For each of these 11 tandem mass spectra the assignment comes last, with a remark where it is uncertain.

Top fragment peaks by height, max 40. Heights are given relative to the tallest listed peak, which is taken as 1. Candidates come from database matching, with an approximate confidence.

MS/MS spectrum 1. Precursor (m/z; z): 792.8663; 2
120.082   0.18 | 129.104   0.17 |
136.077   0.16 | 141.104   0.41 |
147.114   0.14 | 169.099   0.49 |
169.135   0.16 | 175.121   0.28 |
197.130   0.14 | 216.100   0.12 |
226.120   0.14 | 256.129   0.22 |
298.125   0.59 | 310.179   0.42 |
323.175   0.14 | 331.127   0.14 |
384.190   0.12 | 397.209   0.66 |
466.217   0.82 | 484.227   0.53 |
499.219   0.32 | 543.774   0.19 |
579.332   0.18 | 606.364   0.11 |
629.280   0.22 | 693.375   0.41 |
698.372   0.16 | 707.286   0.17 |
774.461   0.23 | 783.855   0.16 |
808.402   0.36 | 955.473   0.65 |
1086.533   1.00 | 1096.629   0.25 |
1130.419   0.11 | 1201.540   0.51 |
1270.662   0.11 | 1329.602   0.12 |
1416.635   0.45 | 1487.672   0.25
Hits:
1. PASQDMFDNGSFLR: 99%
Modified residues: none
Fragment ions: {"955.473": "y8", "1201.540": "y10", "169.099": "b2", "1416.635": "y12", "693.375": "y6", "141.104": "a2", "808.402": "y7", "499.219": "b5", "175.121": "y1", "1487.672": "y13", "256.129": "b3", "120.082": "F immonium", "579.332": "y5", "783.855": "precursor-H2O++", "331.127": "internal SQD", "1329.602": "y11", "216.100": "internal SQ", "384.190": "b4"}

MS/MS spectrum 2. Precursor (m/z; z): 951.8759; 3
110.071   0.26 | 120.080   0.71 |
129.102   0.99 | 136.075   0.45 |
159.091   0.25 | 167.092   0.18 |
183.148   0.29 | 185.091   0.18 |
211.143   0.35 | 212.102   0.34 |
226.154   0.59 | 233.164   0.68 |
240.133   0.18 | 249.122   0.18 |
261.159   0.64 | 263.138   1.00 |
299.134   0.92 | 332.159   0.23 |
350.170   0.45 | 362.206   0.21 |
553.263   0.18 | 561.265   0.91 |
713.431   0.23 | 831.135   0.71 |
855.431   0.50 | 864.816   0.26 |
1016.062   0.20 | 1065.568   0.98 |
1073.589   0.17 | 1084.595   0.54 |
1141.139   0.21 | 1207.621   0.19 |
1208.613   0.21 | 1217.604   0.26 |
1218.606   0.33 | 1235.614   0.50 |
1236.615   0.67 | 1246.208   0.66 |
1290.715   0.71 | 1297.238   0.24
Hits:
1. IFTPLLHQIELEKPKPIPYIYGSR as its M+1 isotope: 90%
Modified residues: none
Fragment ions: {"1065.568": "y9", "120.080": "F immonium", "831.135": "y21+++", "1290.715": "y11", "233.164": "a2", "1246.208": "y21++", "261.159": "b2", "1084.595": "y18++", "855.431": "y7", "136.075": "Y immonium", "864.816": "y22+++", "110.071": "H immonium", "1141.139": "y19++", "362.206": "b3", "1016.062": "y17++"}

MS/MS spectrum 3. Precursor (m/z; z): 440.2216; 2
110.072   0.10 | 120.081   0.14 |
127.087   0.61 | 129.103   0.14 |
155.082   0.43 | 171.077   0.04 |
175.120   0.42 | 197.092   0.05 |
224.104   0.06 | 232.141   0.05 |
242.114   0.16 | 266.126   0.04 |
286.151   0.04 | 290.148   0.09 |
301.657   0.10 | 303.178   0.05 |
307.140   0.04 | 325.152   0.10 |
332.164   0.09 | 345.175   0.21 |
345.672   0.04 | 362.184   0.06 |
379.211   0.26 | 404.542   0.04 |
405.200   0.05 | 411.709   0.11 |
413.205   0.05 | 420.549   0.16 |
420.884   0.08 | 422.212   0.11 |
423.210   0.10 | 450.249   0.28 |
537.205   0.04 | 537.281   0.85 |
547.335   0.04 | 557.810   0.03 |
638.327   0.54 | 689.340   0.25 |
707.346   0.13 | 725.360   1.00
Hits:
1. GPSTSAFGR: 99%
Modified residues: none
Fragment ions: {"725.360": "y7", "537.281": "y5", "127.087": "a2", "638.327": "y6", "155.082": "b2", "175.120": "y1", "450.249": "y4", "379.211": "y3", "242.114": "b3", "120.081": "F immonium", "707.346": "y7-H2O", "411.709": "y8++", "325.152": "b4-H2O", "224.104": "b3-H2O", "362.184": "y3-NH3", "232.141": "y2"}

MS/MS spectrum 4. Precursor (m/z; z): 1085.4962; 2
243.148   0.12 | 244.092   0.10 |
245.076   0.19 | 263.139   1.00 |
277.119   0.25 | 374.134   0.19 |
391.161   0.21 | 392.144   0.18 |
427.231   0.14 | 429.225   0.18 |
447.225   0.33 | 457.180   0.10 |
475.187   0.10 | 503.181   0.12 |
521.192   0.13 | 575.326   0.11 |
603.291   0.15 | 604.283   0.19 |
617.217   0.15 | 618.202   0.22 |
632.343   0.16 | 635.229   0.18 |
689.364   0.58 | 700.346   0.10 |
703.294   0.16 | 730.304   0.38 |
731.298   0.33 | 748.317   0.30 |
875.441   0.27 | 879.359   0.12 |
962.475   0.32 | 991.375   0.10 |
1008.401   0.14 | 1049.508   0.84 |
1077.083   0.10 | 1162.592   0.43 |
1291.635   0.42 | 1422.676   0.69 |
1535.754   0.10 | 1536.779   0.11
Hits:
1. EDFENIMEISSWGGKPSPF: 99%
Modified residues: none
Fragment ions: {"263.139": "y2", "1049.508": "y10", "1422.676": "y13", "689.364": "y7", "1162.592": "y11", "1291.635": "y12", "730.304": "b6-H2O", "447.225": "y4", "962.475": "y9", "748.317": "b6", "875.441": "y8", "277.119": "internal FE", "618.202": "b5-NH3", "391.161": "internal FEN", "245.076": "b2", "374.134": "b3-H2O", "392.144": "b3", "429.225": "internal WGGK", "635.229": "b5", "632.343": "y6", "617.217": "b5-H2O", "1008.401": "b8", "521.192": "b4", "243.148": "internal GGK", "879.359": "b7", "503.181": "b4-H2O", "575.326": "y5", "1535.754": "y14", "991.375": "b8-NH3", "244.092": "internal EN"}

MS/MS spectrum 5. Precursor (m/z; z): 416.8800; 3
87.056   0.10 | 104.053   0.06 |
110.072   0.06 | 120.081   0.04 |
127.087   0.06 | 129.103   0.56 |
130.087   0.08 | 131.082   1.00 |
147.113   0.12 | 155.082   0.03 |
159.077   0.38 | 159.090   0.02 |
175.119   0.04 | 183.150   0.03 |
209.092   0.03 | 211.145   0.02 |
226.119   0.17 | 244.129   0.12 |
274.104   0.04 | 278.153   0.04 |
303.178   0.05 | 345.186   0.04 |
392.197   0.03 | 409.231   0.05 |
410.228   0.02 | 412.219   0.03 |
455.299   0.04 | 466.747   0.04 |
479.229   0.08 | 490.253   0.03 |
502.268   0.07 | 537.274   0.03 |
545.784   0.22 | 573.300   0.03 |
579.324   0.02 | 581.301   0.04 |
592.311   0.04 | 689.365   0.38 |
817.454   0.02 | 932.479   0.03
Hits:
1. SASADKPLSNMK: 99%
Modified residues: none
Fragment ions: {"131.082": "a2", "129.103": "y1-H2O", "689.365": "y6", "159.077": "b2", "545.784": "y10++", "147.113": "y1", "244.129": "internal DK", "87.056": "N immonium", "479.229": "y4", "130.087": "y1-NH3", "502.268": "y9++", "104.053": "M immonium", "409.231": "y7++", "345.186": "y6++", "274.104": "internal SAD", "466.747": "y8++", "581.301": "y11++", "592.311": "y5", "278.153": "y2", "412.219": "internal ADKP", "932.479": "y8", "537.274": "y10-NH3++", "183.150": "internal PL-CO", "392.197": "y3", "211.145": "internal PL", "817.454": "y7"}

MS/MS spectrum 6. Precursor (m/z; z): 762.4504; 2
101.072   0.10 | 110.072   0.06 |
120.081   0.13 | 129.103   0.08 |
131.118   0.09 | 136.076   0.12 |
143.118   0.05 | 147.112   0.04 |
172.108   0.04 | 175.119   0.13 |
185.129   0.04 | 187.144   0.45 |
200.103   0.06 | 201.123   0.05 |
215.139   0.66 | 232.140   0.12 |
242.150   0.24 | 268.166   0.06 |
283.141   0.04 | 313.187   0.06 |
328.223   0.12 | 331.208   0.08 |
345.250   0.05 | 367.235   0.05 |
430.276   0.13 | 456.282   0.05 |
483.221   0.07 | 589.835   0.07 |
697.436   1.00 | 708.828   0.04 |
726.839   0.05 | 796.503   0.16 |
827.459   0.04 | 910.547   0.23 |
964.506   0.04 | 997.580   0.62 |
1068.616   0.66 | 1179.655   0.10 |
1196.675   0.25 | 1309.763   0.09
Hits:
1. TLLQASNVPAVVVGR: 99%
Modified residues: none
Fragment ions: {"697.436": "y7", "1068.616": "y11", "215.139": "b2", "997.580": "y10", "187.144": "a2", "1196.675": "y12", "242.150": "internal LQ", "910.547": "y9", "796.503": "y8", "430.276": "y4", "175.119": "y1", "232.140": "y2", "328.223": "b3", "1179.655": "y12-NH3", "101.072": "Q immonium", "1309.763": "y13", "331.208": "y3", "589.835": "y12-H2O++", "313.187": "internal LQA", "200.103": "internal QA", "268.166": "internal VPA", "367.235": "internal VPAV", "456.282": "b4", "827.459": "b8", "172.108": "internal QA-CO"}

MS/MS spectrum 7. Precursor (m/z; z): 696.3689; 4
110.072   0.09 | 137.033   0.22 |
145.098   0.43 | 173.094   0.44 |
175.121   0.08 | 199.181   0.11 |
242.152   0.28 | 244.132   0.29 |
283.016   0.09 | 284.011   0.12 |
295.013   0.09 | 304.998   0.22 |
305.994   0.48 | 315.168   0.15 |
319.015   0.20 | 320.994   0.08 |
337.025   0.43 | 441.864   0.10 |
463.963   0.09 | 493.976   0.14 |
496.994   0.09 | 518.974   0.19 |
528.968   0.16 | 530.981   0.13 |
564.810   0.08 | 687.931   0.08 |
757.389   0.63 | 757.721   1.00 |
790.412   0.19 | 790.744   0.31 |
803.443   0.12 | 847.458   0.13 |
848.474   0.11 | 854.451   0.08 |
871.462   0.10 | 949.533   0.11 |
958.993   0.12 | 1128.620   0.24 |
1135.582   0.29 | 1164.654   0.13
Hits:
1. TAAAVVPEQHASVAGQHPLDWLLTDR: 90%
Modified residues: none
Fragment ions: {"757.721": "y20+++ iso1", "757.389": "y20+++", "173.094": "b2", "145.098": "a2", "790.744": "y21+++ iso1", "244.132": "b3", "1135.582": "y20++", "242.152": "internal AAV", "1128.620": "y9", "790.412": "y21+++", "315.168": "b4", "803.443": "y6", "110.072": "H immonium", "854.451": "y15++", "564.810": "y9++", "175.121": "y1"}

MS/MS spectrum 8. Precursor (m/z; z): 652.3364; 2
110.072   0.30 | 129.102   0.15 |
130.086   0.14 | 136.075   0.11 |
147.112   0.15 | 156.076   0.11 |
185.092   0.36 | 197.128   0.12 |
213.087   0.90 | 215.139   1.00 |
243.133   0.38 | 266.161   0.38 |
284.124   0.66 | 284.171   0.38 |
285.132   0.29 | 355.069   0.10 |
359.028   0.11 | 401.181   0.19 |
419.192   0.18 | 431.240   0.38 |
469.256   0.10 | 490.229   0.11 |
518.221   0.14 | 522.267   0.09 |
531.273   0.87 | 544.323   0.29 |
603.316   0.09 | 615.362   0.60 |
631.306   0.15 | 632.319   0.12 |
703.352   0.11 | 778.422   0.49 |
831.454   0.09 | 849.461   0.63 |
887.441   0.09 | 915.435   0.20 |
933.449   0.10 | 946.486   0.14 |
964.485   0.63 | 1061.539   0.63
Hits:
1. LEPDAYALFHK: 99%
Modified residues: none
Fragment ions: {"215.139": "a2", "213.087": "internal PD", "531.273": "y9++", "284.124": "internal PDA", "964.485": "y8", "1061.539": "y9", "849.461": "y7", "615.362": "y5", "778.422": "y6", "266.161": "y2-H2O", "284.171": "y2", "431.240": "y3", "243.133": "b2", "185.092": "internal PD-CO", "110.072": "H immonium", "285.132": "internal FH", "544.323": "y4", "631.306": "internal PDAYAL", "129.102": "y1-H2O", "147.112": "y1", "518.221": "internal PDAYA", "130.086": "y1-NH3", "136.075": "Y immonium", "469.256": "internal ALFH", "522.267": "y9-H2O++"}

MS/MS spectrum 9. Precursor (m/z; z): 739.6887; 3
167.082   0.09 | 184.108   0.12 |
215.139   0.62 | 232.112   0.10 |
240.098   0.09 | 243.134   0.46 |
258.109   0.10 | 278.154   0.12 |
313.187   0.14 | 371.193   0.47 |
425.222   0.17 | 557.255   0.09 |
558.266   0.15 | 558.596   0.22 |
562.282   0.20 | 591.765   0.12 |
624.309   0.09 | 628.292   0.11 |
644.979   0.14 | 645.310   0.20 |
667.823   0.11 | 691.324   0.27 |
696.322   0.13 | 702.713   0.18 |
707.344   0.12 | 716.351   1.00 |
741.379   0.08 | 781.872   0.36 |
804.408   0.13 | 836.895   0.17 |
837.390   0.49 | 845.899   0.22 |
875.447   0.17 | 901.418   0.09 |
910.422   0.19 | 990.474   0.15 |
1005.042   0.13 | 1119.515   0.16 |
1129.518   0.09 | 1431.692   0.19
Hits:
1. [Acetyl]-NKLEQMPSKEDAIEHFMK: 90%
Modified residues: acetylation on the N-terminus
Fragment ions: {"716.351": "y12++", "215.139": "internal LE-CO", "837.390": "y14-NH3++", "371.193": "internal LEQ", "243.134": "internal LE", "781.872": "y13++", "691.324": "y5", "845.899": "y14++", "562.282": "y4", "645.310": "y16+++ iso1", "910.422": "y15++", "1431.692": "y12", "875.447": "y7", "836.895": "y14-H2O++", "425.222": "y3", "1119.515": "y9", "990.474": "y8", "313.187": "internal PSK", "644.979": "y16+++", "804.408": "y6", "707.344": "b12++", "278.154": "y2", "628.292": "internal PSKEDA", "667.823": "y11++", "258.109": "internal EQ", "557.255": "internal PSKED", "624.309": "y10++", "240.098": "internal EQ-H2O", "901.418": "y15-H2O++"}

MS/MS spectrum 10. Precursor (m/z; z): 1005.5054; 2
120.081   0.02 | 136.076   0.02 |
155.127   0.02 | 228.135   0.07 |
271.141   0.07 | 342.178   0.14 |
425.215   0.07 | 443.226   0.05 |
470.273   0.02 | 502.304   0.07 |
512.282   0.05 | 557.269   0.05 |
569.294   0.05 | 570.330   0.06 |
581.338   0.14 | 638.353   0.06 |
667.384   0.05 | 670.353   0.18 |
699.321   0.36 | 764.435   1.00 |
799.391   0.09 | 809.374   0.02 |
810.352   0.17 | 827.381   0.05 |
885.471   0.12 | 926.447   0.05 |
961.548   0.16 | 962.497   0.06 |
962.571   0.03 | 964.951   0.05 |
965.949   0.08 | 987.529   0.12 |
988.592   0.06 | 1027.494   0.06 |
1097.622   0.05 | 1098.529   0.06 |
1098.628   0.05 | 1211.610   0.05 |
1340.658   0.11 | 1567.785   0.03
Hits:
1. [Carbamyl]-LNATNIELATVQPGQNFH: 99%
Modified residues: carbamylation on the N-terminus
Fragment ions: {"699.321": "y6", "670.353": "b6", "810.352": "y7-NH3", "342.178": "b3", "1340.658": "y12", "799.391": "b7", "271.141": "b2", "228.135": "internal NI", "425.215": "b4-H2O", "1027.494": "y9", "1098.529": "y10", "1211.610": "y11", "557.269": "b5", "926.447": "y8", "443.226": "b4", "827.381": "y7", "1567.785": "y14", "120.081": "F immonium"}

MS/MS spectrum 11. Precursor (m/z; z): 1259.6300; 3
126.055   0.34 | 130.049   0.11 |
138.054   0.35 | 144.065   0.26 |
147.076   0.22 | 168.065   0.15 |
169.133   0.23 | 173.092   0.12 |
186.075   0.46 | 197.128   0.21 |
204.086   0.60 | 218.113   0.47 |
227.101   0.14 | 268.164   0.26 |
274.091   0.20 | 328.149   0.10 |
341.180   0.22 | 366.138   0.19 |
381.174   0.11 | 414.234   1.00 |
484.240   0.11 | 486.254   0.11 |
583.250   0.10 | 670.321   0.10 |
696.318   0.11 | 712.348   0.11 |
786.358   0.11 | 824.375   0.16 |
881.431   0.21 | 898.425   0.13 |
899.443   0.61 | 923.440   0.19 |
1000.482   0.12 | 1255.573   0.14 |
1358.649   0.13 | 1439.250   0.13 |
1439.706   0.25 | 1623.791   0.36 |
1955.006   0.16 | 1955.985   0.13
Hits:
1. EGVQKEDIPPADLSDQVPDTESETRILLQ[Deamidated]GTPVAQ: 40%
2. EGVQKEDIPPADLSDQ[Deamidated]VPDTESETRILLQGTPVAQ: 15%
Fragment ions (best match): {"414.234": "y4", "899.443": "b8", "218.113": "y2", "268.164": "internal PVA", "1439.706": "y27++", "147.076": "y1", "881.431": "b8-H2O", "1955.985": "y18", "486.254": "internal KEDI", "381.174": "internal PPAD", "130.049": "y1-NH3", "484.240": "internal PADLS", "786.358": "b7"}

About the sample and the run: Organism(s): Homo sapiens. Which fragmentation method? HCD.